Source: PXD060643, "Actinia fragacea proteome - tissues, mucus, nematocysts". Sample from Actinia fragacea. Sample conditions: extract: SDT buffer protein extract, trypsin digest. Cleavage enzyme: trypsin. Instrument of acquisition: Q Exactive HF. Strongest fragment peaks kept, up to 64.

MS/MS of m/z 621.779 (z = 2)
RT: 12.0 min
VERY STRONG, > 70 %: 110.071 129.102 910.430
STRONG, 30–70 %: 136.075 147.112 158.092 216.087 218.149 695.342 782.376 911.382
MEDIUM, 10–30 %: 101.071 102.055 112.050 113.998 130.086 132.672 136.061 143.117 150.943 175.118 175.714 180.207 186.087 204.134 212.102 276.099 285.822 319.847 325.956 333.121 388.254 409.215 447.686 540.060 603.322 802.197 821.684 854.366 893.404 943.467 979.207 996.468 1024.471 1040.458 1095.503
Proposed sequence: NAM[Oxidation]QSGTQSFR
P(correct): 99%
Modifications: oxidation on M3 | Monoisotopic mass: 1241.5459 Da | Source protein: NADH dehydrogenase [ubiquinone] iron-sulfur protein 4, mitochondrial (LOC116296806, A0A6P8I6V3) | Position in protein: 79-89 | Precursor neutral mass: 1241.543 Da
Fragment ions: 101.07 -> imm Q, 158.09 -> a2, 175.12 -> y1, 186.09 -> b2, 333.12 -> b3, 409.22 -> y3, 695.34 -> y6, 782.38 -> y7, 893.40 -> y8-NH3, 910.43 -> y8